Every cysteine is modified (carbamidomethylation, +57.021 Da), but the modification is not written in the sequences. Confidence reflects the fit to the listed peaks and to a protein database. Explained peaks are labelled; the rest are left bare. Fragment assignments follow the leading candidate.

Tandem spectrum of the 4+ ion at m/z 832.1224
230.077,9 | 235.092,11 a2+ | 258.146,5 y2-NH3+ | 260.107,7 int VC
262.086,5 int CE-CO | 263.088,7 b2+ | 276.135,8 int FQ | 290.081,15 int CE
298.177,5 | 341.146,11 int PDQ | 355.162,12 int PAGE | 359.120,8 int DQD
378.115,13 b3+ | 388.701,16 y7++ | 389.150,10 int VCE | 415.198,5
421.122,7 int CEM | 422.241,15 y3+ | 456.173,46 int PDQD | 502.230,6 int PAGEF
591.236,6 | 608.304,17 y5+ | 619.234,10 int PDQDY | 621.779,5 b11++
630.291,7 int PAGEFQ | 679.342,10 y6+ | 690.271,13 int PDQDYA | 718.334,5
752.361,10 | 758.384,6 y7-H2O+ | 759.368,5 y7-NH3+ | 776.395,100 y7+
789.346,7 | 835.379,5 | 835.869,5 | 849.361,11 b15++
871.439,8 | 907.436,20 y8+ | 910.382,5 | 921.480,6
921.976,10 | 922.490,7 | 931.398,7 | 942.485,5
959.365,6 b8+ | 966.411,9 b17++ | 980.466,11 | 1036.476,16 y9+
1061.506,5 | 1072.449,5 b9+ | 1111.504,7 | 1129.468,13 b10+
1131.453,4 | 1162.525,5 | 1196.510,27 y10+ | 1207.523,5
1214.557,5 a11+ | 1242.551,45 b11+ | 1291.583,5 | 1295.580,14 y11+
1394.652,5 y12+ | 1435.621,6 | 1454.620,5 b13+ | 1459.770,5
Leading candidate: MMDIDSEHLGIPDQDYAVVCEMPAGEFQK (confidence 0.99)
Modified residues: only the fixed ones | Formula: C142H217N35O49S4 | Calculated mass: 3324.4447 Da | Precursor error: +4.7 ppm | Share of listed intensity explained: 78% | Backbone bonds with an ion: 17 of 28 | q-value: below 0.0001 | Neutral mass: 3324.460 Da

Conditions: The peptides come from proteins digested with trypsin. Ion dissociation was performed by HCD.